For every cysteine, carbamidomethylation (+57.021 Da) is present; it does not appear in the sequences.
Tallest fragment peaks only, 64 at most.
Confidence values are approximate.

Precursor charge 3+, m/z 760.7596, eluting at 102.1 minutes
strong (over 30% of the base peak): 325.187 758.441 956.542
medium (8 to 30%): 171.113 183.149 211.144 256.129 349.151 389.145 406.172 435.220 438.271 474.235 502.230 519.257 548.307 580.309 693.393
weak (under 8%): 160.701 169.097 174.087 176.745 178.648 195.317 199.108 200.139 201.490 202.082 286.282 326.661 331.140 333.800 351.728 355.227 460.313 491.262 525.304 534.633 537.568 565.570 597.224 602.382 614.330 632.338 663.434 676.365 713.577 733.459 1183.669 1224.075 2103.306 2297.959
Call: NSFGLIPASPLNIPTPLLSNSK [probable, 90%]
Molecular formula: C104H170N26O31
Mass error: +1.9 ppm
Explained intensity: 72%
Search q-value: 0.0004
Neutral mass: 2279.257 Da
Assignments:
- 435.220: y4
- 548.307: y5
- 758.441: y7
- 956.542: y9
- 1183.669: y11
- 202.082: b2
- 349.151: b3
- 406.172: b4
- 519.257: b5
- 632.338: b6
- 331.140: b3-H2O
- 389.145: b4-NH3
- 502.230: b5-NH3
- 614.330: b6-H2O
- 174.087: a2
- 491.262: a5
- 169.097: int PA
- 171.113: int GL
- 183.149: int IP-CO
- 199.108: int PT
- 211.144: int IP
- 256.129: int PAS
- 325.187: int PLN
- 438.271: int PLNI
- 525.304: int PLLSN
- 580.309: int PASPLN

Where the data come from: Digestion enzyme: trypsin. Spectra were acquired on Q Exactive.